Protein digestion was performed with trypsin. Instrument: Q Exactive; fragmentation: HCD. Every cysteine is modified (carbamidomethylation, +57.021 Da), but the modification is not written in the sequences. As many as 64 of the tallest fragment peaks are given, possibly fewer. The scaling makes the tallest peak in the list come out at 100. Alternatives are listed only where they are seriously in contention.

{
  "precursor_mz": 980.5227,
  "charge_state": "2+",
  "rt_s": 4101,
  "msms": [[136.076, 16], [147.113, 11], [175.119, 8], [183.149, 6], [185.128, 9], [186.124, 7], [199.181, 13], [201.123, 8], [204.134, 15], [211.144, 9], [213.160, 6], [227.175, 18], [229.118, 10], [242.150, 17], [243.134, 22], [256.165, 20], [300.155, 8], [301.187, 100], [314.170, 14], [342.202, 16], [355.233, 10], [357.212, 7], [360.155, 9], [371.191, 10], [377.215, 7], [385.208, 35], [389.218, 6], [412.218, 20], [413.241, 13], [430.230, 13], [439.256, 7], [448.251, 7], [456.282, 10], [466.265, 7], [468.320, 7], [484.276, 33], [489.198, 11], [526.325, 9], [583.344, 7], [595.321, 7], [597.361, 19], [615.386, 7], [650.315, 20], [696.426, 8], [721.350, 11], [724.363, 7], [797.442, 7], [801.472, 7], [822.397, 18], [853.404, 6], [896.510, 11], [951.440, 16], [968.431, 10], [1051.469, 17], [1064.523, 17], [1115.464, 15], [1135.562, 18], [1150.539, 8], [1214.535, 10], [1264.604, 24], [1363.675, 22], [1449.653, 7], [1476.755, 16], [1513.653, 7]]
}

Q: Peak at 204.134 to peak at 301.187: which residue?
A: Difference 97.053, in line with proline (P) (residue mass 97.053).

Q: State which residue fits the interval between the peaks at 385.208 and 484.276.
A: Gap of 99.068 observed, consistent with residue mass 99.068 for valine (V).

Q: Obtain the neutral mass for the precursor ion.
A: 1959.031 Da, the result of (m/z minus 1.00728) times 2.

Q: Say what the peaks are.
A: 147.113 is y1 +K, 204.134 is y2 +G, 301.187 is y3 +P, 430.230 is y4 +E, 650.315 is y6 +GY, 721.350 is y7 +A, 822.397 is y8 +T, 951.440 is y9 +Q[Deamidated], 1064.523 is y10 +I, 1135.562 is y11 +A, 1264.604 is y12 +E, 1363.675 is y13 +V, 1476.755 is y14 +L, 256.165 is b3 +AAL, 385.208 is b4 +Q[Deamidated], 484.276 is b5 +V, 597.361 is b6 +L, 696.426 is b7 +V, 896.510 is b9 +EA, 186.124 is y2-H2O, 412.218 is y4-H2O, 466.265 is b5-H2O, 357.212 is a4, 456.282 is a5, 185.128 is int AL, 201.123 is int Q[Deamidated]V-CO, 213.160 is int VL, 229.118 is int Q[Deamidated]V, 243.134 is int LQ[Deamidated], 300.155 is int VEA, 314.170 is int ALQ[Deamidated], 342.202 is int LQ[Deamidated]V, 413.241 is int ALQ[Deamidated]V, 136.076 is Y immonium

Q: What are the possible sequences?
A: AALQ[Deamidated]VLVEAIQ[Deamidated]TAGYEPGK
Confidence: 0.99

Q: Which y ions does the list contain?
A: y1, y2, y3, y4, y6, y7, y8, y9, y10, y11, y12, y13 and y14.

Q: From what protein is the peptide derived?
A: Enolase (eno, B5Y9E0, Coprothermobacter proteolyticus), residues 221 to 239.